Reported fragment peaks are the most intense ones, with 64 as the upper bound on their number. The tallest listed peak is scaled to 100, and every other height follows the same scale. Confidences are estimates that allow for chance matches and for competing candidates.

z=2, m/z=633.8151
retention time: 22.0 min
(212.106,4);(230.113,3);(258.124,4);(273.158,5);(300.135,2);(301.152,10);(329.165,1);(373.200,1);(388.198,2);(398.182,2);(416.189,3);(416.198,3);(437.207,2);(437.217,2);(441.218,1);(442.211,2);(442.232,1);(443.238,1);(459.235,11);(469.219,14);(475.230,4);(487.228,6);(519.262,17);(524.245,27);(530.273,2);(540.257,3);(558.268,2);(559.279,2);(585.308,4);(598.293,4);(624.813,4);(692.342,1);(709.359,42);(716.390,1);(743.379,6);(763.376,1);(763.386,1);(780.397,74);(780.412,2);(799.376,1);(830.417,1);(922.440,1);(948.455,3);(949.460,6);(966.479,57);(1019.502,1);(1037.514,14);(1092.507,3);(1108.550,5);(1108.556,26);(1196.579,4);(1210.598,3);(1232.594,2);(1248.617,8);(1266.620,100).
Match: ASAAWAK[+57.0215]SFDR
Certainty: strong
Lower-ranked matches: none in contention
Mods: carbamidomethylation on K7
Chemical formula: C56H83N17O17
Calculated mass: 1265.6153 Da
Precursor mass error: +0.3 ppm
Intensity explained: 90%
Cleavages seen: 9 of 10
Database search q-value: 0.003
Measured neutral mass: 1265.616 Da
Stretches of unproven order: F9-D10
Assigned peaks:
y3 437.217
y4 524.245
y5 709.359
y6 780.397
y7 966.479
y8 1037.514
y8^2+ 519.262
y9 1108.556
y10^2+ 598.293
b3 230.113
b4 301.152
b5 487.228
b6 558.268
b7 743.379
b8 830.417
b10 1092.507
y5-NH3 692.342
y6-NH3 763.376
y7-H2O 948.455
y7-NH3 949.460
y7-NH3^2+ 475.230
y8-H2O 1019.502
b3-H2O 212.106
b5-H2O 469.219
b6-H2O 540.257
a4 273.158
a5 459.235
a6 530.273
precursor-H2O^2+ 624.813
precursor 1266.620
internal AW 258.124
internal SAAW 416.189
internal WAK[+57.0215] 443.238

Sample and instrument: Sample species: Caulobacter vibrioides NA1000. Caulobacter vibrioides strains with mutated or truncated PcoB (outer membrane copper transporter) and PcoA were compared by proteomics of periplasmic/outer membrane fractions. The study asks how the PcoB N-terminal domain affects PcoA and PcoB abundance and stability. The protein sample was treated with trypsin for digestion. Spectra from timsTOF Pro.